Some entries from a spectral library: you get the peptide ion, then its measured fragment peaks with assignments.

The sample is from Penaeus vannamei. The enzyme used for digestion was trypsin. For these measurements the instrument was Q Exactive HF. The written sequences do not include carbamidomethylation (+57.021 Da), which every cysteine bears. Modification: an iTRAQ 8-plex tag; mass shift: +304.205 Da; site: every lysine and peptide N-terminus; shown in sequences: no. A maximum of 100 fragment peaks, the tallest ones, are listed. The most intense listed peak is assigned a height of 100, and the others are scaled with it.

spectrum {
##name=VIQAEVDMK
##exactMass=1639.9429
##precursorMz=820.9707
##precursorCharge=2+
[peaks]
101.0717  4 imm(Q)
103.0883  8
110.0716  24
127.0327  6
133.0609  4
136.0759  16
139.0865  11
141.0933  52
143.0994  23
143.1109  4
145.1003  28
145.1101  9
147.1099  49
149.1167  11
156.0770  5
157.0972  9
158.0809  5
159.1038  30
160.0879  6
161.1106  6
163.0977  4
163.1113  17
175.1194  13
183.1488  5
188.1111  6
190.1517  5
199.1077  7
201.1244  7
201.1823  57
203.1837  100
205.1903  16
211.1446  4
216.0979  5
219.1928  43
220.1934  4
221.1942  58
223.2008  13
227.1023  16
229.1183  4
233.1311  4
253.0789  9
271.0922  4
304.2228  9
305.2078  43
322.2353  5
323.2174  10
340.1868  4
355.2577  5
368.7552  6
369.2540  57
370.1641  4
376.2866  12 a1
388.2815  8
403.2791  5
404.2778  83 b1
418.2932  8
420.2347  9
428.7910  28
442.7881  32
451.3148  36 y1
455.2126  9
502.7646  6
510.2175  4
517.3689  24 b2
533.3431  15
535.3233  4
541.8378  5
555.8362  15
577.3020  4
580.3700  4
582.3569  27 y2
591.4055  8
612.3863  4
638.4139  7
645.4221  16 b3
645.8754  4
664.3892  5
669.8925  22
672.9228  5
697.3878  9 y3
716.4629  9 b4
719.4222  6
737.5039  10
738.4886  5
791.4500  6
796.4554  6 y4
812.9725  5
845.5029  12 b5
925.4951  5 y5
933.4848  4
944.5841  6 b6
996.5354  7 y6
1059.5981  12 b7
1075.5649  4
1124.5938  6 y7
1190.6401  4 b8
1237.6753  13 y8
1336.7476  19
1338.7749  5
1422.7645  4
}
Posterior probability: 99%

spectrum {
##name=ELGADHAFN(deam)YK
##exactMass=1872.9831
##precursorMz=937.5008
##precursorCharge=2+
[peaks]
110.0712  14 imm(H)
111.9407  4
129.5564  4
139.0867  6
141.0928  11
143.1008  26
143.1105  9
145.0988  34
145.1097  12
147.1093  14
149.1163  4
158.0805  6
159.1037  5
160.0879  7
161.1098  8
163.0975  6
163.1111  14
175.1185  12
181.7490  5
188.1096  7
188.1496  5
191.1130  4
201.1817  100
203.1826  16
205.1891  5
206.9937  5
209.1041  5 int HA
219.1917  61
221.1930  24
233.1305  5
234.9918  5
258.0905  4
304.2188  5
305.2095  27 intact tag
323.2168  7
377.0999  4
397.1604  6
406.2550  7 a1
414.2038  6
418.2923  6
420.2358  8
433.2515  5
434.2527  69 b1
450.2477  6
451.3137  46 y1
464.2454  6 b6++
499.7632  8 b7++
519.3425  7 a2
547.3349  24 b2
604.3553  12 b3
614.2750  8
614.3793  92 y2
675.3951  12 b4
693.4172  5
708.3547  5
729.4087  20 y3
730.4014  5
789.4248  6
790.4229  54 b5
827.3737  7
876.4780  9 y4
899.4843  9 a6
920.5078  9
927.4768  19 b6
970.5164  5 a7
998.5153  15 b7
1042.4292  4
1084.5684  10 y6
1117.5638  5
1145.5964  11 b8
1260.6029  32 b9
1351.5607  6
1440.7330  6 y10
1487.5970  6
1551.7596  5
1569.7876  15
1571.8547  5
1655.7758  9
1813.2861  6
1923.7555  5
}
Posterior probability: 98%